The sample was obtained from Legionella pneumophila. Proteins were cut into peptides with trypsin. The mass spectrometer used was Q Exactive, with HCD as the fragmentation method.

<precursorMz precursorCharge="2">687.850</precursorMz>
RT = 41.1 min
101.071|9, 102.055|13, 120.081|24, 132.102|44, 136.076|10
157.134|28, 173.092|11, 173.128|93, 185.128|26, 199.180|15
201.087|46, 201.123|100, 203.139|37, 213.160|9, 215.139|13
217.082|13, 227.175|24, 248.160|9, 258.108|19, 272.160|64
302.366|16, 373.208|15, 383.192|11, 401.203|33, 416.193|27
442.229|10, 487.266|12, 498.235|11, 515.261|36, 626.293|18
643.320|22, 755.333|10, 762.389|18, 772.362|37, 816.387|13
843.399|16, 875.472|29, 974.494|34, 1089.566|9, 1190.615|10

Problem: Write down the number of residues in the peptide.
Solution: It has 13 residues.

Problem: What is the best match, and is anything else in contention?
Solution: SIAEPGFNVQEAL (0.99)

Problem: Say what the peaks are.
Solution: b2+ = 201.123, a2+ = 173.128, b3+ = 272.160, int. AE = 201.087, y1+ = 132.102, y2+ = 203.139, int. PGFNV = 515.261, y9+ = 974.494, b4+ = 401.203, int. PGFN = 416.193, y2-H2O+ = 185.128, F immonium = 120.081, int. PGFNVQ = 643.320, int. QE = 258.108, a4+ = 373.208, E immonium = 102.055, b8+ = 816.387, b4-H2O+ = 383.192, int. AE-CO = 173.092, y4-H2O+ = 442.229, Q immonium = 101.071

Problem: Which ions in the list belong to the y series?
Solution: y1, y2 and y9.

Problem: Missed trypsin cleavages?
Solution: Count: 0.

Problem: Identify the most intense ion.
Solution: m/z 201.123 is b2+: the first 2 residues (SI), charge 1+.

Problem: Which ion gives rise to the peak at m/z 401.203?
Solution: The ion observed at m/z 401.203 is b4+. It represents the first 4 residues (SIAE), charge 1+.